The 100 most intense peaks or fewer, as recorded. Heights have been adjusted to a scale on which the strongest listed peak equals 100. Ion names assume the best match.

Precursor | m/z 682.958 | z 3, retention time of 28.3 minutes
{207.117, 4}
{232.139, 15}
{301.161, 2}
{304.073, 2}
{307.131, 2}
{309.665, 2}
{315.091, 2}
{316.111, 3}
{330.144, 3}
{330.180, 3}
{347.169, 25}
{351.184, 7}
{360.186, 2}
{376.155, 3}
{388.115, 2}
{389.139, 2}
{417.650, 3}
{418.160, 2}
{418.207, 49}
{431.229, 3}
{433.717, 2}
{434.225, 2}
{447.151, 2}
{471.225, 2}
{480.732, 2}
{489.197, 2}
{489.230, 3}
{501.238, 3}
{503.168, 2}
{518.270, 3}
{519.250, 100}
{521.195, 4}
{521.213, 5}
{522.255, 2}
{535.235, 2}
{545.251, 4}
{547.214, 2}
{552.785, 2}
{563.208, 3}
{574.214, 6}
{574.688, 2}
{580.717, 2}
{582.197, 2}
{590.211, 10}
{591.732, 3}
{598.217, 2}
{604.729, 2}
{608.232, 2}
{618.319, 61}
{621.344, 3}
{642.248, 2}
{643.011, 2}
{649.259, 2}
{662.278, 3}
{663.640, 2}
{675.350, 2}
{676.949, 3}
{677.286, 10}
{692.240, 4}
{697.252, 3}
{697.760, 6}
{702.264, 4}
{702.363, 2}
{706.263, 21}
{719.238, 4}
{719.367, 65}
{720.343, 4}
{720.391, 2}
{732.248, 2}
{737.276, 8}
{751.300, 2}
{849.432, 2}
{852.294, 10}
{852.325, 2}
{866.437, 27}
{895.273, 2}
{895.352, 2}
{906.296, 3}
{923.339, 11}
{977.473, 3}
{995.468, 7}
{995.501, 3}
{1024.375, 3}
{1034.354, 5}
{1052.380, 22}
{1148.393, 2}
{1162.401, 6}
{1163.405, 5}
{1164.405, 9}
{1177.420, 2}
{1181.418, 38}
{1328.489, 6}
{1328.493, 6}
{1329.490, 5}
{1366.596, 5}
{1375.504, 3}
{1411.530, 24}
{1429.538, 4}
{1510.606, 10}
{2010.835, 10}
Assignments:
ion	m/z
y2	232.139
y3	347.169
y4	418.207
y5	519.250
y6	618.319
y6²⁺	309.665
y7	719.367
y7²⁺	360.186
y8	866.437
y8²⁺	433.717
y9	995.468
b5	521.195
b6	608.232
b7	737.276
b8	852.294
b9	923.339
b10	1052.380
b11	1181.418
b12	1328.493
b13	1429.538
y3-NH3	330.144
y5-H2O	501.238
y7-H2O²⁺	351.184
y9-H2O	977.473
y9-H2O²⁺	489.230
b4-NH3	447.151
b6-H2O	590.211
b9-NH3	906.296
b10-H2O	1034.354
b11-NH3	1164.405
b13-H2O	1411.530
b14-H2O	1510.606
prec-H2O³⁺	676.949
prec-NH3³⁺	677.286
b12 M+1	1329.490
Top candidate: YADNGSEDAEEFTVTAN[Deamidated]GR (confidence 99%)
PTMs: deamidation on N17
Chemical formula: C84H123N23O37
Calculated monoisotopic mass: 2045.8450 Da
Intensity explained: 73%
Bond coverage: 13 of 18
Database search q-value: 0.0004
Precursor neutral mass: 2045.852 Da

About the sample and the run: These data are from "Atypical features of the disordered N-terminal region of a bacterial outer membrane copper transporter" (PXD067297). The sample originates from Caulobacter vibrioides NA1000. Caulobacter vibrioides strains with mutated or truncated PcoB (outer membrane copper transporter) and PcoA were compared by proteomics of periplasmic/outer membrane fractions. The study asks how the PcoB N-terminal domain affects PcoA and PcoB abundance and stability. Enzyme: trypsin. Mass spectrometer: timsTOF Pro.